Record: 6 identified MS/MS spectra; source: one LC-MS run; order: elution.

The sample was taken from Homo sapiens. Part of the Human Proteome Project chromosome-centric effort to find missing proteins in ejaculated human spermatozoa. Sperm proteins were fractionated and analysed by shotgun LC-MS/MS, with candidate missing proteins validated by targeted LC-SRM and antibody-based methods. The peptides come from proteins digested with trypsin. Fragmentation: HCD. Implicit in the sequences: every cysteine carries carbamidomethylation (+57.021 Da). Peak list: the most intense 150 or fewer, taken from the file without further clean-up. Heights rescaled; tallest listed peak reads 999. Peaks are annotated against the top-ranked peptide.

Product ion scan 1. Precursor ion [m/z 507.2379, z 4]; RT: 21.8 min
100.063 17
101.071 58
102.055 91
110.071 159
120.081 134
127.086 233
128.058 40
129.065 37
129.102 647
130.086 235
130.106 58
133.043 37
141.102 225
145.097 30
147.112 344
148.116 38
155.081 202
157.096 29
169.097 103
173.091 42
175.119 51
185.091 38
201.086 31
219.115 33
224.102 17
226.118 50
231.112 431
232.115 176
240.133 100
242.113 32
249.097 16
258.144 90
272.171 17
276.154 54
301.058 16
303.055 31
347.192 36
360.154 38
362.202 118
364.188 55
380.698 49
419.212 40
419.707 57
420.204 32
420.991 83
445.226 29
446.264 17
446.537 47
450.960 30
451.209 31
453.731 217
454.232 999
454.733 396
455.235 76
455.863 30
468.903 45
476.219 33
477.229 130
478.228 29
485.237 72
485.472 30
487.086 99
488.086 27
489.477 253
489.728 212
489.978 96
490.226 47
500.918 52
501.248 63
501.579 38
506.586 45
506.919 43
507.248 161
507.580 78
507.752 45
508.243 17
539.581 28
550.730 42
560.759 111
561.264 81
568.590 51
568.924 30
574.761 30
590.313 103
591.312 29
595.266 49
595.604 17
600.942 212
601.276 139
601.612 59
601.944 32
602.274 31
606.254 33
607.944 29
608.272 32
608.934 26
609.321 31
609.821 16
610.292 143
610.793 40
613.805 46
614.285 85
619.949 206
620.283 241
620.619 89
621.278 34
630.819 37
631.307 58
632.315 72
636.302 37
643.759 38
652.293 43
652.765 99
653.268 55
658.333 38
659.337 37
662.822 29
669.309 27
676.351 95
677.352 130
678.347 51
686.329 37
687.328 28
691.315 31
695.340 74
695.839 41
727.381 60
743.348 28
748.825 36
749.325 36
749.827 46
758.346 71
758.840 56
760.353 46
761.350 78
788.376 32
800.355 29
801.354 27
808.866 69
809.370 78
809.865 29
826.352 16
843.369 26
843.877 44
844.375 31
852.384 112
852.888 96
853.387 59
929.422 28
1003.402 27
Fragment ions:
147.11  y1
362.20  y3
477.23  y4
590.31  y5
364.19  y6^2+
485.24  y8^2+
613.81  y10^2+
758.35  y12^2+
808.87  y13^2+
539.58  y13^3+
852.38  y14^2+
568.59  y14^3+
600.94  y15^3+
450.96  y15^4+
929.42  y16^2+
619.95  y16^3+
652.29  y17^3+
489.48  y17^4+
169.10  b2
226.12  b3
129.10  y1-H2O
130.09  y1-NH3
258.14  y2-NH3
173.09  y3-NH3^2+
419.21  y7-H2O^2+
419.71  y7-NH3^2+
749.83  y12-NH3^2+
800.36  y13-NH3^2+
843.37  y14-H2O^2+
843.88  y14-NH3^2+
141.10  a2
224.10  GPS-H2O internal
242.11  GPS internal
101.07  immonium Q
102.06  immonium E
110.07  immonium H
133.04  immonium C(cam)
130.11  y1-H2O 13C
148.12  y1 13C
451.21  y15^4+ 13C
478.23  y4 13C
489.73  y17^4+ 13C
489.98  y17^4+ 13C2
490.23  y17^4+ 13C3
568.92  y14^3+ 13C
591.31  y5 13C
601.28  y15^3+ 13C
601.61  y15^3+ 13C2
601.94  y15^3+ 13C3
620.28  y16^3+ 13C
620.62  y16^3+ 13C2
809.37  y13^2+ 13C
809.87  y13^2+ 13C2
844.38  y14-NH3^2+ 13C
852.89  y14^2+ 13C
853.39  y14^2+ 13C2
Candidates:
1. APGPSTCQ(deam)KENQHLDSQK (probable, 95%)
PTMs: deamidation on Q8
Residues whose order the peaks leave open: C7-Q8, K9-E10, N11-Q12, S16-Q17

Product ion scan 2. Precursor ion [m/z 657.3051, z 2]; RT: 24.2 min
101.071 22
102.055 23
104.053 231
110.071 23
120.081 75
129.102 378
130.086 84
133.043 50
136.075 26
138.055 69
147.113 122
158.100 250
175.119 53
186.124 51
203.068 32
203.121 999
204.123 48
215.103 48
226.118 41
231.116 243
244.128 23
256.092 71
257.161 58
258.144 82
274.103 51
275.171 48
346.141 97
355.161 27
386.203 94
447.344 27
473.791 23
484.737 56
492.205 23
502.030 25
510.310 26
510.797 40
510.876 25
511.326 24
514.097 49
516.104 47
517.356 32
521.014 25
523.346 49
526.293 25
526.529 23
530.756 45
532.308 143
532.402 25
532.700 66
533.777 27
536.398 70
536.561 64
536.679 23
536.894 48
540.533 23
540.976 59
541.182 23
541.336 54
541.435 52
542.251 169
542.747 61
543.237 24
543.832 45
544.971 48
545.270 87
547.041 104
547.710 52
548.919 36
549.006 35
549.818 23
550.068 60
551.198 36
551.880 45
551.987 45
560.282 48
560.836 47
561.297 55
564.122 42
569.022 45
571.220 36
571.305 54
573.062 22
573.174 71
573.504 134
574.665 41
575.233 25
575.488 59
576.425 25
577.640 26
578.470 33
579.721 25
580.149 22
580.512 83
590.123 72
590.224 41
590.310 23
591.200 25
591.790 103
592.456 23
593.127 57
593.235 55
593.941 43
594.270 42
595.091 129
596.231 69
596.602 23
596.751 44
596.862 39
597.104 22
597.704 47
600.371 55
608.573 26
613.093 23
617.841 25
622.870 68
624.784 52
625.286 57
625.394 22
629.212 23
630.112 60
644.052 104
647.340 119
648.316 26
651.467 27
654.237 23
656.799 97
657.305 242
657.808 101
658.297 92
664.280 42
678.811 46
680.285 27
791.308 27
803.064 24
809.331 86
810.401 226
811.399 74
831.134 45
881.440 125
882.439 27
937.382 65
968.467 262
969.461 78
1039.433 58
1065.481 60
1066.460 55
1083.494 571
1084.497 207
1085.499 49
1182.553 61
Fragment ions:
147.11  y1
275.17  y2
532.31  y4
647.34  y5
810.40  y6
881.44  y7
968.47  y8
484.74  y8^2+
1083.49  y9
542.25  y9^2+
1182.55  y10
591.79  y10^2+
231.12  b2
346.14  b3
1039.43  b9
129.10  y1-H2O
130.09  y1-NH3
257.16  y2-H2O
258.14  y2-NH3
386.20  y3-H2O
1065.48  y9-H2O
1066.46  y9-NH3
203.12  a2
657.31  precursor^2+
203.07  DS internal
215.10  VD internal
244.13  DK internal
256.09  DSA-H2O internal
274.10  DSA internal
101.07  immonium Q
102.06  immonium E
104.05  immonium M
136.08  immonium Y
204.12  a2 13C
657.81  precursor^2+ 13C
811.40  y6 13C
882.44  y7 13C
1084.50  y9 13C
1085.50  y9 13C2
Candidates:
1. MVDSAYDKEQK (confident, 99%)
PTMs: none
Residues whose order the peaks leave open: K8-E9

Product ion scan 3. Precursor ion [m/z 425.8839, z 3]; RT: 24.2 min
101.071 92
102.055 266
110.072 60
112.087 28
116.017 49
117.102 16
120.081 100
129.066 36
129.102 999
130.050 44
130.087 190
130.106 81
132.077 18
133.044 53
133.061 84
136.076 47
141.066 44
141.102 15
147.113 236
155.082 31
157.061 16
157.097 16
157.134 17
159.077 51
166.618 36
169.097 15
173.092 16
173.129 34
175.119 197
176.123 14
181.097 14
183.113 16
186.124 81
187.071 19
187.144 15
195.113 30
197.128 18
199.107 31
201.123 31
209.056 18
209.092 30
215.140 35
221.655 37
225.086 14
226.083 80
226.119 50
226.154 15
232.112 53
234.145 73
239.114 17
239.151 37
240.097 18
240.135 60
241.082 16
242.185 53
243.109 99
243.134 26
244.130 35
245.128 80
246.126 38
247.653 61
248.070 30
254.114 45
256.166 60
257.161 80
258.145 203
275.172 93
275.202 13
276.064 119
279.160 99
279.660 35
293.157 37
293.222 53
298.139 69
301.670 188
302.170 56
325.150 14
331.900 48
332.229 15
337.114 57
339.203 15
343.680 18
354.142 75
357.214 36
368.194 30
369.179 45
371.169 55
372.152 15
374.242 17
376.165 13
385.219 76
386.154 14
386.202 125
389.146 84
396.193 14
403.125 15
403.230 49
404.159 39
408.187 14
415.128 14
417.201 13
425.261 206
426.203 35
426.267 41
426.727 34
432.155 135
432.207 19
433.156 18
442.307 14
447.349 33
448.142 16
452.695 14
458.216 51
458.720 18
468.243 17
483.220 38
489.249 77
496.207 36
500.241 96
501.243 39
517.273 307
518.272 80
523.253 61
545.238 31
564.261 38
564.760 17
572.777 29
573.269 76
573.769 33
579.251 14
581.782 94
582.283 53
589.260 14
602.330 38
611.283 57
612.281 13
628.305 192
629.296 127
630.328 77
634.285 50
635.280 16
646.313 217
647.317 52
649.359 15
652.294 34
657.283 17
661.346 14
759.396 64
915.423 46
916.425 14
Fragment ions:
147.11  y1
275.17  y2
403.23  y3
517.27  y4
646.31  y5
759.40  y6
581.78  y9^2+
242.19  b2
357.21  b3
630.33  b5
129.10  y1-H2O
130.09  y1-NH3
257.16  y2-H2O
258.15  y2-NH3
385.22  y3-H2O
386.20  y3-NH3
500.24  y4-NH3
628.31  y5-H2O
572.78  y9-H2O^2+
573.27  y9-NH3^2+
339.20  b3-H2O
602.33  a5
354.14  ENQ-H2O internal
371.17  NQQ internal
372.15  ENQ internal
389.15  DCL internal
404.16  KDC internal
101.07  immonium Q
102.06  immonium E
133.04  immonium C(cam)
130.11  y1-H2O 13C
501.24  y4-NH3 13C
518.27  y4 13C
573.77  y9-NH3^2+ 13C
582.28  y9^2+ 13C
647.32  y5 13C
Candidates:
1. LKDCLENQQK (confident, 99%)
PTMs: only the fixed ones
Residues whose order the peaks leave open: none

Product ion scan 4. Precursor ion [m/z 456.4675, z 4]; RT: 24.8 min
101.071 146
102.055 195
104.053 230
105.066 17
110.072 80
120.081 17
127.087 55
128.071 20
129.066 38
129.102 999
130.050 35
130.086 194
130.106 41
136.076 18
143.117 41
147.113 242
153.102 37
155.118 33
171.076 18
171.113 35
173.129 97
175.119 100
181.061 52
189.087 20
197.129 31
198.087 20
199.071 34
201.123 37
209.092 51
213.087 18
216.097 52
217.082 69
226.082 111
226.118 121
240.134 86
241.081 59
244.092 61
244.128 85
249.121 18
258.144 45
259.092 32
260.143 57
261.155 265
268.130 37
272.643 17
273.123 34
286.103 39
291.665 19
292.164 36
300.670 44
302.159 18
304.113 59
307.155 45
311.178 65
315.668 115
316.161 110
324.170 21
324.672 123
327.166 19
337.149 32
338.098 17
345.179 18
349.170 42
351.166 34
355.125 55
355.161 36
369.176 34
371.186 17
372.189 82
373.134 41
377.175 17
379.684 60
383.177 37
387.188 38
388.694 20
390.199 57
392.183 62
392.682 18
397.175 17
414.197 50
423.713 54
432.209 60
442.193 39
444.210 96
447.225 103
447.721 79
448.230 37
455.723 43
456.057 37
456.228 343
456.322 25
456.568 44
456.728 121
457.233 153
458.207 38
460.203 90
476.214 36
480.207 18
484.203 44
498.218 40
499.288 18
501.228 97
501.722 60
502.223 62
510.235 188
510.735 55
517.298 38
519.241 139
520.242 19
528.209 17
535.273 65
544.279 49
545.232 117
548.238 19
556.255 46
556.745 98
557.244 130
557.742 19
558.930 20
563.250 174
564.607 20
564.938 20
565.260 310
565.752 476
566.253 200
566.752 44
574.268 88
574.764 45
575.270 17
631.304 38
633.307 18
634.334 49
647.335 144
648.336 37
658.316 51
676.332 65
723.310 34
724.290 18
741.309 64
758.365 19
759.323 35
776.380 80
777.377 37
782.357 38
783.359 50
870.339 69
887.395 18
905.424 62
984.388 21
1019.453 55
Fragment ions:
147.11  y1
261.16  y2
390.20  y3
519.24  y4
647.34  y5
324.17  y5^2+
776.38  y6
388.69  y6^2+
905.42  y7
1019.45  y8
510.24  y8^2+
574.27  y9^2+
383.18  y9^3+
782.36  y13^2+
564.61  y14^3+
260.14  b2
476.21  b4
563.25  b5
676.33  b6
129.10  y1-H2O
130.09  y1-NH3
244.13  y2-NH3
372.19  y3-H2O
501.23  y4-H2O
758.37  y6-H2O
379.68  y6-H2O^2+
444.21  y7-H2O^2+
501.72  y8-NH3^2+
565.26  y9-H2O^2+
565.75  y9-NH3^2+
458.21  b4-H2O
545.23  b5-H2O
273.12  b5-H2O^2+
658.32  b6-H2O
648.34  a6
173.13  SL-CO internal
189.09  TN(deam)-CO internal
199.07  TN(deam)-H2O internal
201.12  SL internal
216.10  NE-CO internal
217.08  TN(deam) internal
226.08  NE-H2O internal
240.13  EK-H2O internal
241.08  EE-H2O internal
244.09  NE internal
258.14  EK internal
259.09  EE internal
286.10  TN(deam)S-H2O internal
304.11  TN(deam)S internal
327.17  KTN(deam)-H2O internal
345.18  KTN(deam) internal
355.13  NEE-H2O internal
369.18  EEK-H2O internal
373.13  NEE internal
387.19  EEK internal
432.21  KTN(deam)S internal
101.07  immonium Q
102.06  immonium E
104.05  immonium M
130.11  y1-H2O 13C
502.22  y8-NH3^2+ 13C
510.74  y8^2+ 13C
520.24  y4 13C
564.94  y14^3+ 13C
566.25  y9-NH3^2+ 13C
566.75  y9-NH3^2+ 13C2
574.76  y9^2+ 13C
575.27  y9^2+ 13C2
777.38  y6 13C
Candidates:
1. MKTN(deam)SLQNEEKEENK (confident, 99%)
PTMs: deamidation on N4
Residues whose order the peaks leave open: T3-N4

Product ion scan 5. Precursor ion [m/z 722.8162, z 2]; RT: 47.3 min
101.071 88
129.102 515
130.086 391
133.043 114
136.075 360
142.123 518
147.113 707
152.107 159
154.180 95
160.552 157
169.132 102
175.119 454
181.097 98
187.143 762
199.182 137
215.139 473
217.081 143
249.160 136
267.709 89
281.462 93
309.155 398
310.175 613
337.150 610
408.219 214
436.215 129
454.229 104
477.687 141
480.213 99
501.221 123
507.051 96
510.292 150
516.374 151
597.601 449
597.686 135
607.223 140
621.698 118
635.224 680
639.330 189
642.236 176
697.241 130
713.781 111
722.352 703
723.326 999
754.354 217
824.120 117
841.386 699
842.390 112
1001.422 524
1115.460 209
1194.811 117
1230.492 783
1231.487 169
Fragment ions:
147.11  y1
310.18  y2
510.29  y4
639.33  y5
754.35  y6
841.39  y7
1001.42  y8
501.22  y8^2+
1115.46  y9
1230.49  y10
215.14  b2
129.10  y1-H2O
130.09  y1-NH3
187.14  a2
217.08  TN(deam) internal
133.04  immonium C(cam)
136.08  immonium Y
842.39  y7 13C
1231.49  y10 13C
Candidates:
1. LTN(deam)NCSDESLYK (probable, 95%)
2. LTNN(deam)CSDESLYK (unlikely, 5%)
Same sequence; the site is what is uncertain.
PTMs: deamidation on N3
Residues whose order the peaks leave open: L1-T2, S9-L10

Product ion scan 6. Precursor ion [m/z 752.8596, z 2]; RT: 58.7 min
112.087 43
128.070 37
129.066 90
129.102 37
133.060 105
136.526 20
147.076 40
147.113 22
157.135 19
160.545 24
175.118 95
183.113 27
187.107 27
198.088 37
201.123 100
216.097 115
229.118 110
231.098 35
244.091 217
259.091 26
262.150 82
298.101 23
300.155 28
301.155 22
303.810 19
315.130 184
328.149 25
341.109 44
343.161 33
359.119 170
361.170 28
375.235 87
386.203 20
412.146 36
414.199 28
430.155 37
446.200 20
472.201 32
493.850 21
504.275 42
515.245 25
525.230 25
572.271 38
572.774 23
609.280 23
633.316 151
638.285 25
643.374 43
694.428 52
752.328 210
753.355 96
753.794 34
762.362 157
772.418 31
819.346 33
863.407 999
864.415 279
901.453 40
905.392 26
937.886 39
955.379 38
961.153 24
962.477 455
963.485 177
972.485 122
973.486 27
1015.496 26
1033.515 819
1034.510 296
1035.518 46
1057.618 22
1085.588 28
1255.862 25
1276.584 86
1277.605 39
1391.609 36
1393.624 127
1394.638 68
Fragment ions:
175.12  y1
262.15  y2
375.24  y3
504.28  y4
633.32  y5
762.36  y6
863.41  y7
962.48  y8
1033.52  y9
1276.58  y11
1391.61  y12
229.12  b2
343.16  b3
472.20  b4
1015.50  y9-H2O
525.23  b5-H2O
201.12  a2
216.10  NQ(deam)-CO internal
231.10  TE internal
244.09  NQ(deam) internal
259.09  EE internal
300.16  Q(deam)AV internal
315.13  NQ(deam)A internal
359.12  DNQ(deam) internal
414.20  NQ(deam)AV internal
430.16  DNQ(deam)A internal
112.09  immonium R-NH3
864.42  y7 13C
963.49  y8 13C
1034.51  y9 13C
1035.52  y9 13C2
Candidates:
1. LDNQ(deam)AVTEEELSR (probable, 90%)
2. LDN(deam)QAVTEEELSR (unlikely, 10%)
Same sequence; the site is what is uncertain.
PTMs: deamidation on Q4
Residues whose order the peaks leave open: none